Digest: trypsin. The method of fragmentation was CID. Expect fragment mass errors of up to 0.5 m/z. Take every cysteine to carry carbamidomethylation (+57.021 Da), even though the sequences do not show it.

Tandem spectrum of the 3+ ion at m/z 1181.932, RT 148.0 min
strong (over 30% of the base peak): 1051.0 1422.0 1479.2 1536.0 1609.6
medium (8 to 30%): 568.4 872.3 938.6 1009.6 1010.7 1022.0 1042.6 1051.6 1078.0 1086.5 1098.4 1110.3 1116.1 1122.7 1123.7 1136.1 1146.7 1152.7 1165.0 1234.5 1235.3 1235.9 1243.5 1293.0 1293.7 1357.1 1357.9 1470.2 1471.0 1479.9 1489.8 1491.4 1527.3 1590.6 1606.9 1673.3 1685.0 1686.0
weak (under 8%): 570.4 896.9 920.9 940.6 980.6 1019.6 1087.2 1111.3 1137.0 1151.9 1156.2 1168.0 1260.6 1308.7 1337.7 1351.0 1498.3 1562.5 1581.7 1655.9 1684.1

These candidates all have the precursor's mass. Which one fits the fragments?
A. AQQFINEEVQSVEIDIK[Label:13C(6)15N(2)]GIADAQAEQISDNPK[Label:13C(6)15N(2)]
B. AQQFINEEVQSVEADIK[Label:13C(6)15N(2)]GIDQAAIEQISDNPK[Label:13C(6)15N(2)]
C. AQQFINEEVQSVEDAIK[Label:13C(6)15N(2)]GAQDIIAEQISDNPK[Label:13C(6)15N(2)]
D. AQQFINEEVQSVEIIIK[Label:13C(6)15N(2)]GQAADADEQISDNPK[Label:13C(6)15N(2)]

Choice C, AQQFINEEVQSVEDAIK[Label:13C(6)15N(2)]GAQDIIAEQISDNPK[Label:13C(6)15N(2)]. b and y ions matched: 12 for A, 14 for B, 16 for C and 11 for D.

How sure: almost certain
Fragment assignments: 568.4 -> y5+; 938.6 -> y8+; 1009.6 -> y9+; 1122.7 -> y10+; 1235.9 -> y11+; 1351.0 -> y12+; 1606.9 -> y15+; 872.3 -> y16++; 1022.0 -> y19++; 1086.5 -> y20++; 1243.5 -> y23++; 1293.0 -> y24++; 1422.0 -> y26++; 1479.2 -> y27++; 1673.3 -> y30++; 1234.5 -> y23-H2O++; 570.4 -> b5-H2O+; 1042.6 -> b9-NH3+; 1479.9 -> b27-H2O++; 1010.7 -> y9+ M+1